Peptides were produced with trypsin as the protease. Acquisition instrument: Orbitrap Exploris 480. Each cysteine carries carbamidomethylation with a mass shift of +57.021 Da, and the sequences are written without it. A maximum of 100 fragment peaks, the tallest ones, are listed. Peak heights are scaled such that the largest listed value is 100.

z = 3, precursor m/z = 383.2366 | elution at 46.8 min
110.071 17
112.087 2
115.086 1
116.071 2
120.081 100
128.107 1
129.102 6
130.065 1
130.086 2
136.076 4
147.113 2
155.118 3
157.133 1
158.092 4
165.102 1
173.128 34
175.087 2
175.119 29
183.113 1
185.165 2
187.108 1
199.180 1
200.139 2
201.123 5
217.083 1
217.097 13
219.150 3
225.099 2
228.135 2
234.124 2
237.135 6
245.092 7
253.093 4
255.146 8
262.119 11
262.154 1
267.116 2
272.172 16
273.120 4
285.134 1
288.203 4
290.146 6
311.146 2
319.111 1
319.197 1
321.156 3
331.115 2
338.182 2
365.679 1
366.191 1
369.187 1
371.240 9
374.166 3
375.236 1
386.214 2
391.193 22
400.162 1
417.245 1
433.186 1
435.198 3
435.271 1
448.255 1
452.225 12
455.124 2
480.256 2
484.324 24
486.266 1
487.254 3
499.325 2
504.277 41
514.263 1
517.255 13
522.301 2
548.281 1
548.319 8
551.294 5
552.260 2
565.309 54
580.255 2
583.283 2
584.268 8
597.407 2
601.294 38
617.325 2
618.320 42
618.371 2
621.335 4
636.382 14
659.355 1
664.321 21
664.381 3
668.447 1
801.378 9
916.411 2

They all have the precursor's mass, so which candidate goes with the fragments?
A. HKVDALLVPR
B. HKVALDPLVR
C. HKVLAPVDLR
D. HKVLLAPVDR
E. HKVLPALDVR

Candidate A. Ion types: b and y; matched: 9 for A, 3 for B, 2 for C, 3 for D and 1 for E.

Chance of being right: 0.98
Identified fragments:
mz,ion
175.119,y1
484.324,y4
110.071,imm. H
272.172,y2
636.382,a6
371.240,y3
255.146,y2-NH3
551.294,b5
158.092,y1-NH3
664.381,b6
112.087,imm. R-NH3
597.407,y5
480.256,b4
668.447,y6